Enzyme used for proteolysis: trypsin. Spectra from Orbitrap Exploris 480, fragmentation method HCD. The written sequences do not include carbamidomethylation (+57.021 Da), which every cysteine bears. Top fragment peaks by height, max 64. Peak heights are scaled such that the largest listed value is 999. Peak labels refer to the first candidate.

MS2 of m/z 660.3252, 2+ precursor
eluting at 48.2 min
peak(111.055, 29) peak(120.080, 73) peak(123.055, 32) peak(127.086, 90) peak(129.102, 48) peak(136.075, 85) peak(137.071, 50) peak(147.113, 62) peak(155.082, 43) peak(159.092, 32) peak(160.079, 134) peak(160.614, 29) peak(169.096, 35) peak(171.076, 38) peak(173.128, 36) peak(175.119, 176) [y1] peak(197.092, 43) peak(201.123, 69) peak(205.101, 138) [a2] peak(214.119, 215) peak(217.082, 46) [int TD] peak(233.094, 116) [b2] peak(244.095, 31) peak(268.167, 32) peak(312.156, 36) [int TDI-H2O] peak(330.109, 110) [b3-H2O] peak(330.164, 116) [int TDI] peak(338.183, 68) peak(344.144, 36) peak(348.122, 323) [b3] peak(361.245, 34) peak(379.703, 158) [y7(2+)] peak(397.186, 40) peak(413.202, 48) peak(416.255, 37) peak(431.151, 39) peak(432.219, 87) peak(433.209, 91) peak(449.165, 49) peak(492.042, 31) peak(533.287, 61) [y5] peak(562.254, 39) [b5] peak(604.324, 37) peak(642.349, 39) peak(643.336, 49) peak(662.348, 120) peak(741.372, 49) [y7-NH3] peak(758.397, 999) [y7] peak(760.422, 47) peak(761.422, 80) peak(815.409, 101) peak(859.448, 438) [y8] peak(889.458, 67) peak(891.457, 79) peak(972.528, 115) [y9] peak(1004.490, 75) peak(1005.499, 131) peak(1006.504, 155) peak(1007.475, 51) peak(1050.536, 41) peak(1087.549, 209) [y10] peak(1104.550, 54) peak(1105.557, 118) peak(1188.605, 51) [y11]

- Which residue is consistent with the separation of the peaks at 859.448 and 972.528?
  Between the peaks lies a gap of 113.080, matching leucine or isoleucine (L/I), for which the residue mass is 113.084.

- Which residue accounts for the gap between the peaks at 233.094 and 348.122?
  The gap comes to 115.028. The residue that fits is aspartate (D), residue mass 115.027.

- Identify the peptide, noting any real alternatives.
  MTDITPQGVAMR [0.99]